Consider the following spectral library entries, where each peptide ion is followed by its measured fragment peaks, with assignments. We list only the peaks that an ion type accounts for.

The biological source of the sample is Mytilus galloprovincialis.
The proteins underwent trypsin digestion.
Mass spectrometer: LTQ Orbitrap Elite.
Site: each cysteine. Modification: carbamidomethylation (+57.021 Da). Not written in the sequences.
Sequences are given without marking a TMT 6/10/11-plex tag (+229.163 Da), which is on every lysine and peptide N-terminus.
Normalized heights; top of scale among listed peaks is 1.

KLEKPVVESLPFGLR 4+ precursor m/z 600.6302
120.081 (0.12) [imm. F]
158.092 (0.10) [y1-17]
175.119 (0.31) [y1]
217.133 (0.11) [internal PF-28]
230.170 (0.56) [cleaved tag]
245.128 (0.09) [internal PF]
302.150 (0.13) [internal PFG]
328.199 (0.05) [y3-17]
345.224 (0.09) [y3]
492.292 (0.22) [y4]
572.318 (0.21) [y5-17]
589.345 (1.00) [y5]
702.431 (0.15) [y6]
789.461 (0.37) [y7]
829.556 (0.09) [b3]
918.504 (0.50) [y8]
1017.570 (0.38) [y9]
1116.637 (0.09) [y10]
1213.690 (0.75) [y11]
Confidence in the match: very strong, 99%

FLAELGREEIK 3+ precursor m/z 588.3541
230.170 (0.89) [cleaved tag]
349.243 (0.21) [a1]
376.277 (0.41) [y1]
377.239 (0.34) [b1]
489.359 (0.22) [y2]
561.359 (0.43) [b3]
618.402 (0.33) [y3]
690.405 (1.00) [b4]
747.445 (0.28) [y4]
Confidence in the match: very strong, 99%

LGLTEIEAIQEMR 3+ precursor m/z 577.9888
102.055 (0.20) [imm. E]
175.119 (0.13) [y1]
230.170 (0.12) [cleaved tag]
258.109 (0.07) [internal QE]
306.159 (0.13) [y2]
315.260 (0.06) [a1]
400.276 (0.22) [b2]
435.203 (0.06) [y3]
513.361 (0.20) [b3]
563.259 (0.19) [y4]
596.397 (0.17) [b4-18]
614.405 (0.21) [b4]
676.343 (0.17) [y5]
715.456 (0.25) [a5]
725.438 (0.09) [b5-18]
743.449 (1.00) [b5]
747.383 (0.41) [y6]
856.537 (0.22) [b6]
876.425 (0.25) [y7]
985.576 (0.08) [b7]
1056.604 (0.15) [b8]
1100.532 (0.08) [y9-18]
Confidence in the match: very strong, 99%

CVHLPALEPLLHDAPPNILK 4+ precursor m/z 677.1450
110.071 (0.77) [imm. H]
141.102 (0.12) [internal PA-28]
169.097 (0.16) [internal PA]
211.144 (0.09) [internal LP]
212.103 (0.08) [internal PN]
230.170 (0.18) [cleaved tag]
253.093 (0.15) [internal HD]
282.181 (0.16) [internal LPA]
309.155 (0.07) [internal PPN]
362.206 (0.05) [a1]
366.177 (0.11) [internal LHD]
376.275 (0.32) [y1]
390.201 (0.29) [b1]
411.224 (0.18) [internal PALE]
461.273 (0.18) [a2]
489.269 (0.67) [b2]
489.359 (0.44) [y2]
508.276 (0.06) [internal PALEP]
576.313 (0.19) [internal PLLHD]
598.334 (0.27) [a3]
602.445 (0.20) [y3]
621.359 (0.07) [internal PALEPL]
626.328 (1.00) [b3]
647.353 (0.08) [internal PLLHDA]
711.418 (0.09) [a4]
716.485 (0.21) [y4]
739.413 (0.52) [b4]
813.538 (0.62) [y5]
910.591 (0.77) [y6]
981.630 (0.16) [y7]
986.532 (0.13) [b16-18^2+]
1096.656 (0.14) [y8]
1149.622 (0.08) [b8]
1233.718 (0.08) [y9]
Confidence in the match: very strong, 99%